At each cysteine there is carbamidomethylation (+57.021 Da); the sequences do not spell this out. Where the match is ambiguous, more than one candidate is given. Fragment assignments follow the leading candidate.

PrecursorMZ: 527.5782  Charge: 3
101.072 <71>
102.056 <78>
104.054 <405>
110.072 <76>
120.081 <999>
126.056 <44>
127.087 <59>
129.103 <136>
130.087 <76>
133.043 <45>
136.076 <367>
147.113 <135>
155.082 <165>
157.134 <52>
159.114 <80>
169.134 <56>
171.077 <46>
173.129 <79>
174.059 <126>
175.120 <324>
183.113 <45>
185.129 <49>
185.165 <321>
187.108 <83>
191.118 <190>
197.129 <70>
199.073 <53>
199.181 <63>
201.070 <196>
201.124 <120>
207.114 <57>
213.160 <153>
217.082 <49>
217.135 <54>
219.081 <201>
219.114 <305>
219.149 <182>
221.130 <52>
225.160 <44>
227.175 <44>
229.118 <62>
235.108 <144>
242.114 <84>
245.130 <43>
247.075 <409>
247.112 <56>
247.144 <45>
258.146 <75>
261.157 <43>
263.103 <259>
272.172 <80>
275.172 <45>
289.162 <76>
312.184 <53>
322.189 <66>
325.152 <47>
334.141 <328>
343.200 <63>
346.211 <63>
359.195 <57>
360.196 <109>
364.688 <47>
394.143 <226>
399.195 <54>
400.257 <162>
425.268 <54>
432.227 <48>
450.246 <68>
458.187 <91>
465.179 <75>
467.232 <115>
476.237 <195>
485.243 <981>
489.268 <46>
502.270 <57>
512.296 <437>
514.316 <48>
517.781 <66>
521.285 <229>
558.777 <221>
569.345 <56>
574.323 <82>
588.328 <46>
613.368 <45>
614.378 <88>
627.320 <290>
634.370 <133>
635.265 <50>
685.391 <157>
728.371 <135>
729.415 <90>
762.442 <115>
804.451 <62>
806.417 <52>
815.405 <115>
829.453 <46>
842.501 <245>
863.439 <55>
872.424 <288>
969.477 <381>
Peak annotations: 175.120 (y1); 425.268 (y3); 512.296 (y4); 627.320 (y5); 728.371 (y6); 364.688 (y6(2+)); 815.405 (y7); 872.424 (y8); 969.477 (y9); 485.243 (y9(2+)); 558.777 (y10(2+)); 247.075 (b2); 394.143 (b3); 465.179 (b4); 476.237 (y9-H2O(2+)); 219.081 (a2); 127.087 (internal-PG-CO); 155.082 (internal-PG); 173.129 (internal-SL-CO); 183.113 (internal-SL-H2O); 191.118 (internal-FA-CO); 199.073 (internal-TN(+0.98)-H2O); 201.124 (internal-SL); 217.082 (internal-TN(+0.98)); 217.135 (internal-FP-CO); 219.114 (internal-FA); 235.108 (internal-DF-CO); 242.114 (internal-PGS); 245.130 (internal-FP); 263.103 (internal-DF); 334.141 (internal-DFA); 458.187 (internal-PGSTN(+0.98)); 104.054 (Imm-M); 110.072 (Imm-H); 120.081 (Imm-F)
Top hit: MDFAFPGSTN(+0.98)SLHR
Certainty: very strong
Mods: deamidation on N10
Chemical formula: C69H101N19O22S
Calculated mass: 1579.7089 Da
Error: +2.4 ppm
Intensity explained: 58%
Measured neutral mass: 1579.713 Da
Order not fixed by the main ion series: M1-D2, L12-H13

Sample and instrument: In terms of species, the sample is from Homo sapiens. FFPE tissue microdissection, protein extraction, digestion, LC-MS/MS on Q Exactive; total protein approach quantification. Recorded for this sample: material: colorectal tissue, microdissected cells (FFPE); clinical group: adenoma. Digestion was done with trypsin. Which fragmentation method? HCD.